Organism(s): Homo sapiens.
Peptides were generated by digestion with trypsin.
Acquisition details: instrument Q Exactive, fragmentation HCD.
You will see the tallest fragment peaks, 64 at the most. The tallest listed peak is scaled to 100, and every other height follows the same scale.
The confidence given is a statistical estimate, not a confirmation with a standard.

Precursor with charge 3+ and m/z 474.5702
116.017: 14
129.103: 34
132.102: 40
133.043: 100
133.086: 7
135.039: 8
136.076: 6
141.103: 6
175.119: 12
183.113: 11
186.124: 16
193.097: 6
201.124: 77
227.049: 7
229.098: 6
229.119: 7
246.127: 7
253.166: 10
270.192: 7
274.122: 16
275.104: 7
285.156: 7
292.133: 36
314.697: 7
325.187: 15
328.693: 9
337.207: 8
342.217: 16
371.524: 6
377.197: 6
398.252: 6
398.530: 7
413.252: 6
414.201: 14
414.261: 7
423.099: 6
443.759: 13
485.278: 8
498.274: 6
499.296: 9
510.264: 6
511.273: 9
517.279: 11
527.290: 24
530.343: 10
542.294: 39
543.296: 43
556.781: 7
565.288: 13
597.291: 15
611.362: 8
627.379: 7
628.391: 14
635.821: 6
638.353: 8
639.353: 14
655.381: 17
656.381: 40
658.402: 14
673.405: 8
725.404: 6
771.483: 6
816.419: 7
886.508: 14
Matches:
1. DLC[+57.0215]M[+15.9949]DLQNLKR, 0.95
PTMs: carbamidomethylation on C3 and oxidation on M4 | Precursor mass error: +6.0 ppm | Matched intensity: 31% | Cleavages seen: 7 of 10 | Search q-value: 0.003 | Protein match: Adenylosuccinate lyase (ADSL, P30566) | Neutral mass: 1420.689 Da | Cleavage: one end was not made by the enzyme | Order not shown by the fragments: D1-L2, N8-K10
Peak annotations: 133.043 imm(C(cam)), 175.119 y1, 201.124 a2, 229.119 b2, 398.530 y9^3, 443.759 y7^2, 485.278 y8-64^2, 517.279 y8^2, 530.343 y4, 597.291 y9^2, 658.402 y5, 771.483 y6, 886.508 y7